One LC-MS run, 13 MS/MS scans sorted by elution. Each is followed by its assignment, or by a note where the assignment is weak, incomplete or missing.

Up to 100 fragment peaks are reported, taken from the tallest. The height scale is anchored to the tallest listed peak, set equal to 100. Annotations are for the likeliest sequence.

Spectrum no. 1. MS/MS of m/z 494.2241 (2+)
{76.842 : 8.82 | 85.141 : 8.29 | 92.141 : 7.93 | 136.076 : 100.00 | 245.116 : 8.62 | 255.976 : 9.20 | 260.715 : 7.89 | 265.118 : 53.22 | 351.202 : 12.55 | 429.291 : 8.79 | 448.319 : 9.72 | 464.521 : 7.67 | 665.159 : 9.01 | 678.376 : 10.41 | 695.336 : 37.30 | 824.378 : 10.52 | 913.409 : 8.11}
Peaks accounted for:
| m/z | ion |
|---|---|
| 136.076 | Y immonium |
| 265.118 | a2 |
| 351.202 | y3 |
| 695.336 | y7 |
| 824.378 | y8 |
Assignment: YEGATDFGK, likely, 80%

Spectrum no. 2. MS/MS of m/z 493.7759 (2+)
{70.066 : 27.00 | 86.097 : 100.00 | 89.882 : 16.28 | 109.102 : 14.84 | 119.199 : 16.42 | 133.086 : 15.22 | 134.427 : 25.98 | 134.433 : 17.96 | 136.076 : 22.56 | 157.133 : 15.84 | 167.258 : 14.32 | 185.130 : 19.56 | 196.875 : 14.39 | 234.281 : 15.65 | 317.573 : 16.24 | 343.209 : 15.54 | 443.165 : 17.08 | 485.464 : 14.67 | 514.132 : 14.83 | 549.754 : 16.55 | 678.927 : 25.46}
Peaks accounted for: no assignments
Assignment: unassigned

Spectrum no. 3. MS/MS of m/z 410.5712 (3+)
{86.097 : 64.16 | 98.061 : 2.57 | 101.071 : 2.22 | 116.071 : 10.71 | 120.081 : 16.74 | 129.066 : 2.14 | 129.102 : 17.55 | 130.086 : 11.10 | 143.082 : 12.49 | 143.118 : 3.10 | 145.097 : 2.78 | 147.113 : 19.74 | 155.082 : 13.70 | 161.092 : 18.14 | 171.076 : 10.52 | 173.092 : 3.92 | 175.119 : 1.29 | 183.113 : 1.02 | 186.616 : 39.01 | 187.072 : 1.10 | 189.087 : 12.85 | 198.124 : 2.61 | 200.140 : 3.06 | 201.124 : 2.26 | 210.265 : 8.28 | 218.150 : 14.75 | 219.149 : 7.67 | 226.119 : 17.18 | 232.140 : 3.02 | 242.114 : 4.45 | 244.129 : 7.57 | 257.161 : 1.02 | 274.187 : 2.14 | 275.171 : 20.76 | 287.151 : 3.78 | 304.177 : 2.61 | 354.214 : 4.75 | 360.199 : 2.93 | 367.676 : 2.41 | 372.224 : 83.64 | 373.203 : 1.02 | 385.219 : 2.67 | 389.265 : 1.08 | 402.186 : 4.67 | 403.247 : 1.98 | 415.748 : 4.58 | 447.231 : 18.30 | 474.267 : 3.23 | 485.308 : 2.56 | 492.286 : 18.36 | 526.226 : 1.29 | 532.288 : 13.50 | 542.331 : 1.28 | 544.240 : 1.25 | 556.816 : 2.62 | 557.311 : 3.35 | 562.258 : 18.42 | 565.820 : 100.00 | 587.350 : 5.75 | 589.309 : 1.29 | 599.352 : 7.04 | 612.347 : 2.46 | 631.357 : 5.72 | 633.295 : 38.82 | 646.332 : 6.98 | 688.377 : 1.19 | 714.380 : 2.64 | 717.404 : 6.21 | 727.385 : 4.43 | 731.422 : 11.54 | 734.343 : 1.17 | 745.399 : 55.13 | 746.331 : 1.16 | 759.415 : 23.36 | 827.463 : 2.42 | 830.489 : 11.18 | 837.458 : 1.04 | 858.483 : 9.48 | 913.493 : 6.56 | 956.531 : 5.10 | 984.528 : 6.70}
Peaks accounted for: no assignments
Assignment: no confident match

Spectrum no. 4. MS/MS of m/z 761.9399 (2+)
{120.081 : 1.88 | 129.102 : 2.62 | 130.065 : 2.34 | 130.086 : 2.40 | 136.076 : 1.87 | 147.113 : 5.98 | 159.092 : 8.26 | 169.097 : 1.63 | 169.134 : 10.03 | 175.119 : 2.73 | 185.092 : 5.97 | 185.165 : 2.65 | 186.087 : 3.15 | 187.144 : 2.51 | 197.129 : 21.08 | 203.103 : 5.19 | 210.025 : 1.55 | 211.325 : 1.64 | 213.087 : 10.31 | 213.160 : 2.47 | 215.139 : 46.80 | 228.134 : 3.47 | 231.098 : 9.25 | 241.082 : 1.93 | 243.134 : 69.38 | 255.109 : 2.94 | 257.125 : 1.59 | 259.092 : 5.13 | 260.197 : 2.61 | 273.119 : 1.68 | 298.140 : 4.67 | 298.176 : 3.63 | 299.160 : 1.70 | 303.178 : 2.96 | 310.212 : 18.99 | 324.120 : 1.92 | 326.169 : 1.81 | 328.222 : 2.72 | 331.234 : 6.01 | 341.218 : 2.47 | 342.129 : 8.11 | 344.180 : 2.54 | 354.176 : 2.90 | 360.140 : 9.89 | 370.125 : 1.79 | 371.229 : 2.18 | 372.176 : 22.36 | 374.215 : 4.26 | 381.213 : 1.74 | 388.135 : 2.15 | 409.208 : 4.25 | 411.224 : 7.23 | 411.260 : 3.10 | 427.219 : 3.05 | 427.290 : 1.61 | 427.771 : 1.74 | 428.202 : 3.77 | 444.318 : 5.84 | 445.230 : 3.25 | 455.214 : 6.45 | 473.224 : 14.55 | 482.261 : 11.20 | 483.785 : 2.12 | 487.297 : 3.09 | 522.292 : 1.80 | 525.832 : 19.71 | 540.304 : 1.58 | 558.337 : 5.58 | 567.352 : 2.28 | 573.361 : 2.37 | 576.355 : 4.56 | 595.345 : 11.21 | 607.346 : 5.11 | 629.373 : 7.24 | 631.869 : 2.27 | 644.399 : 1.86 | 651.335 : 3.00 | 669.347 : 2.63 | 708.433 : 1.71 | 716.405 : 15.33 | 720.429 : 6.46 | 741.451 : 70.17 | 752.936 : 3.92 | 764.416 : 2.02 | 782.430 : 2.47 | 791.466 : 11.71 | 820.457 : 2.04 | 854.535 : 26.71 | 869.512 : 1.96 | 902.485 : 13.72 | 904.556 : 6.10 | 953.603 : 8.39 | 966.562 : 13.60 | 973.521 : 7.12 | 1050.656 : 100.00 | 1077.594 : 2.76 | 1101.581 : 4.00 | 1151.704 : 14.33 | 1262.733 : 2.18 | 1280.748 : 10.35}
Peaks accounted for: no assignments
Assignment: no peptide assigned

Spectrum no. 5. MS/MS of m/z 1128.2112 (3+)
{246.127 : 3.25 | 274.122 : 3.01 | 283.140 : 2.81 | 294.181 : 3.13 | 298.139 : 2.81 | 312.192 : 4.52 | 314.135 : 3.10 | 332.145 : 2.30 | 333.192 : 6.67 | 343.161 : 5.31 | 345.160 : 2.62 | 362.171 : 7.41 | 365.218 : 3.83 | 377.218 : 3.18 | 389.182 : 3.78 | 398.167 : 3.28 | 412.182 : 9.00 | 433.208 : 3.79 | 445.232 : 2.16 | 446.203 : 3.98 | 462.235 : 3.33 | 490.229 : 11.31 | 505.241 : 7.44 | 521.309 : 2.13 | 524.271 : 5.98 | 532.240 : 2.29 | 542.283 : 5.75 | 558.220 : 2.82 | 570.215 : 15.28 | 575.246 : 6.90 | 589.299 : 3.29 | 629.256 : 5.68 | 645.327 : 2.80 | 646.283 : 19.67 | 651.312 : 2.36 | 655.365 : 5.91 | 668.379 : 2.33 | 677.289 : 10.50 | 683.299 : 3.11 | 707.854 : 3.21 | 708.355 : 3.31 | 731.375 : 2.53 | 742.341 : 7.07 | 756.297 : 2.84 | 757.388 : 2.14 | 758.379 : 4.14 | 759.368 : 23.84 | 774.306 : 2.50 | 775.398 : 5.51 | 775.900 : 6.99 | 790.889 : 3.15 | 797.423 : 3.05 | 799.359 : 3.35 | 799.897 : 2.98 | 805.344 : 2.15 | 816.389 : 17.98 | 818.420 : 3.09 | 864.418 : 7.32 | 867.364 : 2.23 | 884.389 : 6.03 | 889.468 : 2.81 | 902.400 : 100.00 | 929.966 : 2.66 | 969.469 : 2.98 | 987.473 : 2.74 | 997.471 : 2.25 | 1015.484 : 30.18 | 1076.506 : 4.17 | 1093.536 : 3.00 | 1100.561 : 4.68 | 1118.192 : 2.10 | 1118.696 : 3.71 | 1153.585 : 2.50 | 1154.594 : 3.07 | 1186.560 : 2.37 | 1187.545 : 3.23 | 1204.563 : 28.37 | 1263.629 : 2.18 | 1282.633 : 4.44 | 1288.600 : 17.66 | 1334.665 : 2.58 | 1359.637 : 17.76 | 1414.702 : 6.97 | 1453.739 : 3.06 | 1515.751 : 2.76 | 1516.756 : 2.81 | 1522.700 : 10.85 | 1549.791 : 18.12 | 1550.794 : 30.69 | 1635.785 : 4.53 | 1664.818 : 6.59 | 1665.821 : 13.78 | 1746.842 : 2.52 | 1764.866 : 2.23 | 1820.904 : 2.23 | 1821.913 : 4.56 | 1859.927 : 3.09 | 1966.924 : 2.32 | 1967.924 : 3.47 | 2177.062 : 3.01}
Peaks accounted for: no assignments
Assignment: unidentified

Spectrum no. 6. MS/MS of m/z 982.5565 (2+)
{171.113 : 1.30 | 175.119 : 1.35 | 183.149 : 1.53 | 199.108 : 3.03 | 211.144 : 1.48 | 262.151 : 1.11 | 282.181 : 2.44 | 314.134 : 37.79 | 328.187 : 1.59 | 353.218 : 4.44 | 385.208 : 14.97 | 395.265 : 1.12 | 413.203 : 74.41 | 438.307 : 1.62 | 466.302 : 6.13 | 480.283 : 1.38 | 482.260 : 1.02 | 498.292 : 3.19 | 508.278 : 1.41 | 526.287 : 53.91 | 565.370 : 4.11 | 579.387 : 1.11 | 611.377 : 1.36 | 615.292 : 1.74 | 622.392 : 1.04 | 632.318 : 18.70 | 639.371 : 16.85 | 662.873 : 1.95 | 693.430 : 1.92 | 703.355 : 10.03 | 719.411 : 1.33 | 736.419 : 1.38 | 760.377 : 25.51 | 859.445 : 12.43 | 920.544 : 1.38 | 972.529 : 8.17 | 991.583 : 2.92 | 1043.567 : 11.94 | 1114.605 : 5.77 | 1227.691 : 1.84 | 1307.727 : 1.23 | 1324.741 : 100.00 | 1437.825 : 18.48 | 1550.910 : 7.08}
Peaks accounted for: no assignments
Assignment: unassigned

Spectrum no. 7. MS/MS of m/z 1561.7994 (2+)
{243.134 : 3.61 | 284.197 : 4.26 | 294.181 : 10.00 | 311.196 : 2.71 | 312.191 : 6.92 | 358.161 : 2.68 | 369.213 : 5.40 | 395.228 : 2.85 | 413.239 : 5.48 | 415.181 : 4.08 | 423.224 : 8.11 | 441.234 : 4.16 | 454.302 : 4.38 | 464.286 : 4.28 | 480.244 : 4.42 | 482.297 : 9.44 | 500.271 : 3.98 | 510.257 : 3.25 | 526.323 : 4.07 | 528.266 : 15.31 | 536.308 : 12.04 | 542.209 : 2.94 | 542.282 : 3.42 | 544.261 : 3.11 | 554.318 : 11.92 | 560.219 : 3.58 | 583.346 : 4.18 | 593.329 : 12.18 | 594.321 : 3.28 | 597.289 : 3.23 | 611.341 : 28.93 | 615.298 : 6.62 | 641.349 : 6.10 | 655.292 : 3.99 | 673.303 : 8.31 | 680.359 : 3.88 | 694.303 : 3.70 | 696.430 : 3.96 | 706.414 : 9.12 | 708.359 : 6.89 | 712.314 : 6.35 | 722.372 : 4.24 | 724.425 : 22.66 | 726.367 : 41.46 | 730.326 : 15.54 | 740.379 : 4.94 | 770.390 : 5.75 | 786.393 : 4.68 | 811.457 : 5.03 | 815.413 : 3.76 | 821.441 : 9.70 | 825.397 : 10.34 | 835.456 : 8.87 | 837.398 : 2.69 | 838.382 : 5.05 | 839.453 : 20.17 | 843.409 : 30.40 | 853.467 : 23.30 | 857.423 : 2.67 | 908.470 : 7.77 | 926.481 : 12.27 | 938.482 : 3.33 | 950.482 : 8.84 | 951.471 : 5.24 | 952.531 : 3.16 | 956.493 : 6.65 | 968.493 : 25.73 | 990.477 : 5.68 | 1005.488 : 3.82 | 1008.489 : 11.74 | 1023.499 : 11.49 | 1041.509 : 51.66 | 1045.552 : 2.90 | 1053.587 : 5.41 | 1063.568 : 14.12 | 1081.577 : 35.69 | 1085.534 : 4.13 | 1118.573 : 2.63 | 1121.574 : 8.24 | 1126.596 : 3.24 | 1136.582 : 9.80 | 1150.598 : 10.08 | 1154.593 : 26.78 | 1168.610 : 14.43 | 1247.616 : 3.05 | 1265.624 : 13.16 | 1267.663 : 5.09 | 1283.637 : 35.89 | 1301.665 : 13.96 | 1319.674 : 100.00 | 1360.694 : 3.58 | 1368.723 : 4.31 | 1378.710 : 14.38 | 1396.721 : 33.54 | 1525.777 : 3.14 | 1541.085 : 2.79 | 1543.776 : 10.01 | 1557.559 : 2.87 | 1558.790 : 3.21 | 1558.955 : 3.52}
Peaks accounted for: no assignments
Assignment: no confident match

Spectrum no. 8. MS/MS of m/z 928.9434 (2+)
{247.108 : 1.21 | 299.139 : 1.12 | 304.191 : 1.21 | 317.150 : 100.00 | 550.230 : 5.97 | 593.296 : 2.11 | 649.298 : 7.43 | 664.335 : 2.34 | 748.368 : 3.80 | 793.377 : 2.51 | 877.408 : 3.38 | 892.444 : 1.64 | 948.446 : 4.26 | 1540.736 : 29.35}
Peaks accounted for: no assignments
Assignment: unassigned

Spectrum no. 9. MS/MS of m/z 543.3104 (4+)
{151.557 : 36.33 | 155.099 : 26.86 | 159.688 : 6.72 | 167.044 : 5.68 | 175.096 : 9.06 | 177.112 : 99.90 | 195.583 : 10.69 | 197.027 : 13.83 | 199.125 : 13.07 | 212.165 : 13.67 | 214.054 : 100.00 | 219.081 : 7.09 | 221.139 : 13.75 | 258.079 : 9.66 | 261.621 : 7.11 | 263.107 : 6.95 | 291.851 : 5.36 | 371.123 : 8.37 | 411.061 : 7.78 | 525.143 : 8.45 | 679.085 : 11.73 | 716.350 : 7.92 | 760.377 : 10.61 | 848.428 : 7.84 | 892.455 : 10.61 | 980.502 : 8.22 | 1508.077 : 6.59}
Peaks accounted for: no assignments
Assignment: unknown

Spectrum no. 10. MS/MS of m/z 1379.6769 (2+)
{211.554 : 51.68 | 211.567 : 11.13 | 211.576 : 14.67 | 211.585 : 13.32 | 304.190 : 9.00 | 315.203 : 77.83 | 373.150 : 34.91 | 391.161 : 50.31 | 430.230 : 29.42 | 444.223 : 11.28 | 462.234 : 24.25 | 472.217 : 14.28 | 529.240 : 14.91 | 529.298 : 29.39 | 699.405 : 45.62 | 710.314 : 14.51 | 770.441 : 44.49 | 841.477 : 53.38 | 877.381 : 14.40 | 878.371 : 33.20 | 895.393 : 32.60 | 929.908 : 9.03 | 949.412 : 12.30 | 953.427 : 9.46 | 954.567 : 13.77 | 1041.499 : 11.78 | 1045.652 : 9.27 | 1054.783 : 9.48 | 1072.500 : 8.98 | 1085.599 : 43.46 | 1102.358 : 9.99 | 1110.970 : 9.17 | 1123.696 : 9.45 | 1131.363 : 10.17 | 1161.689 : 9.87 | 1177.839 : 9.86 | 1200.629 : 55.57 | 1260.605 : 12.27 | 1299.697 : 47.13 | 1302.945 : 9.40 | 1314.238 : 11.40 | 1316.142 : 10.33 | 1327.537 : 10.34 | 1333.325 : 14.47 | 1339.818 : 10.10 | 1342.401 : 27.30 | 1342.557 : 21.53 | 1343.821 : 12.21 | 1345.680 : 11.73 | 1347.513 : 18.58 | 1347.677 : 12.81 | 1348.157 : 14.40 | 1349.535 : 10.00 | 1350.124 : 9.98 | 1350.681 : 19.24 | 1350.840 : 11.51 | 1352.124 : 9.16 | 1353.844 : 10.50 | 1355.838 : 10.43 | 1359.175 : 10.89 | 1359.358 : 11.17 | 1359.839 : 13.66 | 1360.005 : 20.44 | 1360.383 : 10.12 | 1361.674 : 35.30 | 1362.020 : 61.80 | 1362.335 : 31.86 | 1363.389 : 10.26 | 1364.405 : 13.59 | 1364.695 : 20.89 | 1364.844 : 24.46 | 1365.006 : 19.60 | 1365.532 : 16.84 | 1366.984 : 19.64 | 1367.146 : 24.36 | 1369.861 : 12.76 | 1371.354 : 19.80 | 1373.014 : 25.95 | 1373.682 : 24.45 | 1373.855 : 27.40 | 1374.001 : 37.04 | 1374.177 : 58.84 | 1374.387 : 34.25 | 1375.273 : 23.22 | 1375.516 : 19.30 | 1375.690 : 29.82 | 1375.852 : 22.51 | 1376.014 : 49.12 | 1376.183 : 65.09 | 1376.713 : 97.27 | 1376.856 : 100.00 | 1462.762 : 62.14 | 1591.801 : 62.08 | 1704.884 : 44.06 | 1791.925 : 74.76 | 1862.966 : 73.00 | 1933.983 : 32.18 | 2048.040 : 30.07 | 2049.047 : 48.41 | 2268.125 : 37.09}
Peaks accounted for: no assignments
Assignment: not identified

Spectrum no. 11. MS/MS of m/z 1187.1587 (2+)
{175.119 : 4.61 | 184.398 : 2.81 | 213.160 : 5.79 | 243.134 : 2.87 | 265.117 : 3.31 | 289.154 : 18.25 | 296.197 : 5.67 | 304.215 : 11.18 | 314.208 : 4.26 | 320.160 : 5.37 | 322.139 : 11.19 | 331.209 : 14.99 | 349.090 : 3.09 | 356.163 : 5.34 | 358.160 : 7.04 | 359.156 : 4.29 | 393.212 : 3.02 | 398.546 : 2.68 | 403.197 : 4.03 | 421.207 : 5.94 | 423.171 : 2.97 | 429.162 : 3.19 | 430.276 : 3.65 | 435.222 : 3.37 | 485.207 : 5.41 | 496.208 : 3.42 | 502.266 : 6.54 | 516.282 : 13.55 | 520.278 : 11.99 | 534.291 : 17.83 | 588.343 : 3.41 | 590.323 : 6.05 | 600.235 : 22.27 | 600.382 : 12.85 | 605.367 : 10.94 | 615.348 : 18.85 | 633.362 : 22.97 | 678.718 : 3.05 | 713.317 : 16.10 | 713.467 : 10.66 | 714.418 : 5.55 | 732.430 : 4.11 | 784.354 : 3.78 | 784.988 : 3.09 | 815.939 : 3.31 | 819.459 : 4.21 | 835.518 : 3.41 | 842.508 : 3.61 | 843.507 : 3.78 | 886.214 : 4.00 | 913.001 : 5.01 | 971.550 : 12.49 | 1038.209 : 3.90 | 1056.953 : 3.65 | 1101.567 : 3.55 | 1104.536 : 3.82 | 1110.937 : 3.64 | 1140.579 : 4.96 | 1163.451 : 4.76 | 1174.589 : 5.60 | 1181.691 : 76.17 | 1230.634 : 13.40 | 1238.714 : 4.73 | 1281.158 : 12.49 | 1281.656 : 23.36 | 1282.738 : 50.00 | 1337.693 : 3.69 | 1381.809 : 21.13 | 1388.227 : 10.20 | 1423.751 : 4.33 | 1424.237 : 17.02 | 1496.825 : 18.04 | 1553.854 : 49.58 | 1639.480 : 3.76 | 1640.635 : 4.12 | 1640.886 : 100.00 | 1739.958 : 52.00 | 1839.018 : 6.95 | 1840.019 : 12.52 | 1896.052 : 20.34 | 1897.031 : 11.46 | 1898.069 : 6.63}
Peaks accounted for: no assignments
Assignment: none found
Some peaks fit a peptide that may have been co-isolated: LVTYGVVSGDVTPIEEIGLVGVR, 2+, precursor 1186.66. Ions: y1 175.119, b2 213.160, b3 314.208, y3 331.209, y4 430.276, b5 534.291, y6 600.382, b6 633.362, y7 713.467, b7 732.430, b8 819.459, y8 842.508, y9 971.550, y11 1181.691, y12 1282.738, y13 1381.809, y14 1496.825, y15 1553.854, y16 1640.886, y17 1739.958, y18 1839.018, y19 1896.052

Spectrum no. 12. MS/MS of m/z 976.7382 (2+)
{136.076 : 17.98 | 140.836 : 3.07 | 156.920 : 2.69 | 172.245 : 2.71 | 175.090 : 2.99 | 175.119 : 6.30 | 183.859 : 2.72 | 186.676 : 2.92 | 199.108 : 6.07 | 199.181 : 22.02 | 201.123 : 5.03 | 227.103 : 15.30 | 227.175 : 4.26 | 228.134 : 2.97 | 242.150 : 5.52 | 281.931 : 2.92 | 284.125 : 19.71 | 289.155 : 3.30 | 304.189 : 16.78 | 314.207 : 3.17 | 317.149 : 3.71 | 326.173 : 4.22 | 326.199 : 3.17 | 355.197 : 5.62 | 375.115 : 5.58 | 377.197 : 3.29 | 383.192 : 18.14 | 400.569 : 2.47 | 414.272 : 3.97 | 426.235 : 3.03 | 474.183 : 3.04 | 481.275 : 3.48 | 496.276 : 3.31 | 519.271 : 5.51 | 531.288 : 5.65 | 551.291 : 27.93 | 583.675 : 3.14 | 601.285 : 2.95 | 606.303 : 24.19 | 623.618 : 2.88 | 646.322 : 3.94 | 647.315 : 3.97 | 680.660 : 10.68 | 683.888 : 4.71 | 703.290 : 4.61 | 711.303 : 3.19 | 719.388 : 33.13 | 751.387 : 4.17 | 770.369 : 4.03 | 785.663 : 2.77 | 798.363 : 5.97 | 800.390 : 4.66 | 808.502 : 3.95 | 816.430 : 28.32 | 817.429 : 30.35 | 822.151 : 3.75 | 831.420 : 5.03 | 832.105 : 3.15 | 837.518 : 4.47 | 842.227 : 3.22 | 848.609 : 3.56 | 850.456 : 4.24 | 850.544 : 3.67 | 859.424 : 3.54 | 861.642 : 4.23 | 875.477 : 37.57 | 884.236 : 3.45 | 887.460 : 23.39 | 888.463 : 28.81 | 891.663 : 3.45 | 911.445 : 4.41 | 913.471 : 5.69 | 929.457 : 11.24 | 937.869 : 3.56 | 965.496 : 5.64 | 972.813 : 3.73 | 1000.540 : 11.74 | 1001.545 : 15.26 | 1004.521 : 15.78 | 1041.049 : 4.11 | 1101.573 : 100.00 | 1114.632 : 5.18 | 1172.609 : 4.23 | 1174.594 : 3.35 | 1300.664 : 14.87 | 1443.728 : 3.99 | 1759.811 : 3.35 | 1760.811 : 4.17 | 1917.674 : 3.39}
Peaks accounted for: no assignments
Assignment: not identified

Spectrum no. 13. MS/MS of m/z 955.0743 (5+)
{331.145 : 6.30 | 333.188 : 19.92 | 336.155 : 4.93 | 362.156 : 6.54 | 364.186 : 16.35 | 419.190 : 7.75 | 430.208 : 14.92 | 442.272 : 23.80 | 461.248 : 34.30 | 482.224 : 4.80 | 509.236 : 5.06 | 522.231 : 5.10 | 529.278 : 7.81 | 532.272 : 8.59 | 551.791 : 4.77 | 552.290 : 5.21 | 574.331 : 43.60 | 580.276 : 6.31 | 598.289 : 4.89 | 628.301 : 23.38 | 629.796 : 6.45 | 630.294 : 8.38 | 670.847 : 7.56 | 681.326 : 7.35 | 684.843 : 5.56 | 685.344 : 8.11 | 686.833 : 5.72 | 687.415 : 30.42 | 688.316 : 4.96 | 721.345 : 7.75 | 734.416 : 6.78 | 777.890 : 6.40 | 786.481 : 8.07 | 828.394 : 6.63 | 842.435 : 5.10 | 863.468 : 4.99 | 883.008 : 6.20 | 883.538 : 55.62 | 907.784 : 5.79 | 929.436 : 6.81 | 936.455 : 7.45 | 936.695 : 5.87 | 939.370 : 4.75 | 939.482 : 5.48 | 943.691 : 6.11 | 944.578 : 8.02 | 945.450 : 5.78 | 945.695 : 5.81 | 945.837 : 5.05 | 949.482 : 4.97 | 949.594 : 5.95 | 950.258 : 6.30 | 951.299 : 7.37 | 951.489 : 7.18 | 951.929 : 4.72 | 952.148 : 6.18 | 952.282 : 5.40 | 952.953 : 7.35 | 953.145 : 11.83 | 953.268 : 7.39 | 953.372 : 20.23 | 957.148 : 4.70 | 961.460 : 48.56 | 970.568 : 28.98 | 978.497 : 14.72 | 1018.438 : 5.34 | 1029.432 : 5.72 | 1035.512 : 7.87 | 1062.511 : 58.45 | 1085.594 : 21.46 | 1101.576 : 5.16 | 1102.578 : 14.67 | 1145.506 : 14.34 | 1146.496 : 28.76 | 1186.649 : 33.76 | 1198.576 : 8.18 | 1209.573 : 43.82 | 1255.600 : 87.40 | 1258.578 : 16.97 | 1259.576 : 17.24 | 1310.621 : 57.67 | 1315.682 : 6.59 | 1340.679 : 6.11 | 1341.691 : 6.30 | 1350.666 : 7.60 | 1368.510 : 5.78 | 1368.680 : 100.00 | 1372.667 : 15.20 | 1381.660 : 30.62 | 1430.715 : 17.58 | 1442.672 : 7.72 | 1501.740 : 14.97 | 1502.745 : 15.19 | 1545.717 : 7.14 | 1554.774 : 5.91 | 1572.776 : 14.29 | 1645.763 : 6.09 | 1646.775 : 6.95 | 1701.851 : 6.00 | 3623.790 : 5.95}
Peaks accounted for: no assignments
Assignment: unknown

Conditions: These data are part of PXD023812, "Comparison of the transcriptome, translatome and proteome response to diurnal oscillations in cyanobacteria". The sample analysed here came from Synechocystis sp. PCC 6803 substr. GT-I. The study asks why oscillating transcription under day-night cycles does not translate into oscillating protein levels in cyanobacteria. Synechocystis sp. PCC 6803 was grown in a turbidostat photobioreactor under an artificial sinusoidal day-night light regime and sampled at five diurnal time points in duplicate. The runs are the shotgun proteomics layer of a transcriptome, translatome and proteome comparison. Sample details: strain: PCC 6803 substrain GT-I; material: cells; medium: BG-11; setting: turbidostat photobioreactor, artificial day-night light regime, 7% CO2. Cleaved with trypsin. Instrument = Q Exactive HF; fragmentation = HCD.